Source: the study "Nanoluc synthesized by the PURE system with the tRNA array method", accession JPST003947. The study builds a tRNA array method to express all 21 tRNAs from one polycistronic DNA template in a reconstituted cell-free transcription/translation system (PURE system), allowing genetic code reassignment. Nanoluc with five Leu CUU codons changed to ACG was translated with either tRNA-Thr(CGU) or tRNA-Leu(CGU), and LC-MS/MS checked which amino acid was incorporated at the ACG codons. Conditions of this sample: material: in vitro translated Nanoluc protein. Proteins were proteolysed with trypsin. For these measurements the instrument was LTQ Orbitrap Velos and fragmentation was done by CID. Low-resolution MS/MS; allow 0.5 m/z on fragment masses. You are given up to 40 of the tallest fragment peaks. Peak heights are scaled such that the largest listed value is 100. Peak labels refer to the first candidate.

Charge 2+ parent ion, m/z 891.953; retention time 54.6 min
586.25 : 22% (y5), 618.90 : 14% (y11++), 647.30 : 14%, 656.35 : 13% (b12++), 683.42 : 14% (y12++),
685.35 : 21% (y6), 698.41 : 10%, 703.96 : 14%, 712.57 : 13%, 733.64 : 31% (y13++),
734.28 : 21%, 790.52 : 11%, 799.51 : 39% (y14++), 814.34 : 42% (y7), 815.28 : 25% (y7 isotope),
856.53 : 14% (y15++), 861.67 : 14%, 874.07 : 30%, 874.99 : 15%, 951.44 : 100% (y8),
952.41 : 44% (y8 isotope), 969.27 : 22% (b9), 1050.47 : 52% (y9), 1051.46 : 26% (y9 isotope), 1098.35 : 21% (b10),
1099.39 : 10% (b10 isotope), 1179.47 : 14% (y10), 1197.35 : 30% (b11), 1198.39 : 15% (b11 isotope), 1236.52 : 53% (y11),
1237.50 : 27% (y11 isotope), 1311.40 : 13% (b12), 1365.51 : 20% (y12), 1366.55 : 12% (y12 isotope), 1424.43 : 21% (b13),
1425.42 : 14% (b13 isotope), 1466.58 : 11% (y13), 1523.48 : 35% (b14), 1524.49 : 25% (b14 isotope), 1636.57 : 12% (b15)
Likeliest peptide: ANMTEGEVHEVNIVLK - 99%
PTMs: none
Chemical formula: C76H127N21O26S
Calculated mass: 1781.8982 Da
Cleavages seen: 15 of 15
Termini: one end was not made by the enzyme
Residues the ladder does not order: none